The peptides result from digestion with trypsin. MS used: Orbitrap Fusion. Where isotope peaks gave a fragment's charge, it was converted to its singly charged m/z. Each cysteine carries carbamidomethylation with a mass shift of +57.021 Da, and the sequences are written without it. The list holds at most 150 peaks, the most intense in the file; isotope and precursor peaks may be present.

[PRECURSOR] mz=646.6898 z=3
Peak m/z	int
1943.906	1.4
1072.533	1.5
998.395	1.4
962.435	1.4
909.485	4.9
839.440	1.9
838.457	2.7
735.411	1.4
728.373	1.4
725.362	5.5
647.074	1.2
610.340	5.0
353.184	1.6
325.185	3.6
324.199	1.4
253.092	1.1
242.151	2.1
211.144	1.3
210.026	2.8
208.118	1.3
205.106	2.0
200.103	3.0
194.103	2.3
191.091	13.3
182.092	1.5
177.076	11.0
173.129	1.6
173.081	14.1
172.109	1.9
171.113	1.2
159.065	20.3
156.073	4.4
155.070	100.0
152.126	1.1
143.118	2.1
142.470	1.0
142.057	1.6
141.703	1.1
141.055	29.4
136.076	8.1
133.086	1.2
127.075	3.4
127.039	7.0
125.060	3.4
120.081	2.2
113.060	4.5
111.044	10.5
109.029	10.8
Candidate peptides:
1. QAGLLAAAGLYALDHQVAR 90%
Modified residues: none
Elemental formula: C86H140N26O25
Mass error: -0.4 ppm
Explained intensity: 12%
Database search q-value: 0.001
Precursor neutral mass: 1937.048 Da
Annotation: 610.340 (y5), 725.362 (y6), 838.457 (y7), 909.485 (y8), 1072.533 (y9), 728.373 (y14^2), 200.103 (b2), 182.092 (b2-H2O), 353.184 (b4-NH3), 735.411 (b9-H2O), 172.109 (a2), 136.076 (immonium Y)